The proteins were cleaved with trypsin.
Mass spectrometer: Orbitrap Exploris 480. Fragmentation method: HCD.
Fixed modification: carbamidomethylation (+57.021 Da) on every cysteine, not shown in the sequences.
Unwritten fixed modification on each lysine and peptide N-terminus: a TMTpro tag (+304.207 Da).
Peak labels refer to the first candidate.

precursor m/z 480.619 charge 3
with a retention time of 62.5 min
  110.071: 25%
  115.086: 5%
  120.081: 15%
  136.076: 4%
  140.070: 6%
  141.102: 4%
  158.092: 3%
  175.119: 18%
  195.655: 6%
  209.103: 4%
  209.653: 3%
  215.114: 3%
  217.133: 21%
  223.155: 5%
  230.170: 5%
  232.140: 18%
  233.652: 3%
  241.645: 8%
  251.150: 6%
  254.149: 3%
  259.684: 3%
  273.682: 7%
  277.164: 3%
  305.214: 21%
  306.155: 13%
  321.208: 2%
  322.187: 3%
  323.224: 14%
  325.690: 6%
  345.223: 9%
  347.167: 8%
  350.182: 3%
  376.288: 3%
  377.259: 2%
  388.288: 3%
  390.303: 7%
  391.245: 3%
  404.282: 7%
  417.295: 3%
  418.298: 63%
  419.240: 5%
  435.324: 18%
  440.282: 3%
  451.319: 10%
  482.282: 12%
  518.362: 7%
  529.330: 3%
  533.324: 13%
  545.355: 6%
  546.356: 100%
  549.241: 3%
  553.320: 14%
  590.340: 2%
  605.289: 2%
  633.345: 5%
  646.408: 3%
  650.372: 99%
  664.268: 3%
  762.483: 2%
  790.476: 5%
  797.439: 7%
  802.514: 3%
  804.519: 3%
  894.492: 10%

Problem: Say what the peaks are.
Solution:
* 175.119 = y1
* 232.140 = y2
* 345.223 = y3
* 482.282 = y4
* 241.645 = y4++
* 553.320 = y5
* 277.164 = y5++
* 650.372 = y6
* 325.690 = y6++
* 797.439 = y7
* 894.492 = y8
* 418.298 = b1
* 546.356 = b2
* 790.476 = b4
* 158.092 = y1-NH3
* 215.114 = y2-NH3
* 633.345 = y6-NH3
* 529.330 = b2-NH3
* 390.303 = a1
* 518.362 = a2
* 762.483 = a4
* 209.103 = int(AH)
* 223.155 = int(HI-CO)
* 251.150 = int(HI)
* 306.155 = int(PAH)
* 322.187 = int(AHI)
* 419.240 = int(PAHI)
* 110.071 = immonium H
* 120.081 = immonium F
* 305.214 = cleaved tag

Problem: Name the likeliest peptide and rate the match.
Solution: LQPFPAHIGR
ID confidence: 99%
Close rivals: n/a